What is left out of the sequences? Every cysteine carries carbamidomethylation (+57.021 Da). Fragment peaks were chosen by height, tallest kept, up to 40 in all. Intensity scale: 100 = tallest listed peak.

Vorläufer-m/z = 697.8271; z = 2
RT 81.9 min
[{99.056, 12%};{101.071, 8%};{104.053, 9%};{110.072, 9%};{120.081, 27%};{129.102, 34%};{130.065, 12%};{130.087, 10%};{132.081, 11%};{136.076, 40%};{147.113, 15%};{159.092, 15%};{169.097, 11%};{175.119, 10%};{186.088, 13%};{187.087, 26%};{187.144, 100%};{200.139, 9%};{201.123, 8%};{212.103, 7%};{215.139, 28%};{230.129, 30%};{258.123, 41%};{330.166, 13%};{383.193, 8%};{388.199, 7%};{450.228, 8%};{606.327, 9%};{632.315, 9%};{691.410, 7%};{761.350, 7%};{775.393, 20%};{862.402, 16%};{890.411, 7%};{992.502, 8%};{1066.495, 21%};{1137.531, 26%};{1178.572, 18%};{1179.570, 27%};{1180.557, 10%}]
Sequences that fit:
* AWAGFTEGNWQK	99%
Formula: C65H87N17O18
Theoretical neutral mass: 1393.6415 Da
Matched intensity: 37%
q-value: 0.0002
Measured neutral mass: 1393.640 Da
Stretches of unproven order: A1-W2, G4-F5, G8-Q11
Fragment matches: immonium Q 101.071; immonium F 120.081; y1-H2O 129.102; y1-NH3 130.087; y1 147.113; immonium W 159.092; a2 230.129; b2 258.123; y5 632.315; y6 761.350; y7 862.402; y9 1066.495; y10 1137.531

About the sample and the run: Enzyme used for proteolysis: trypsin.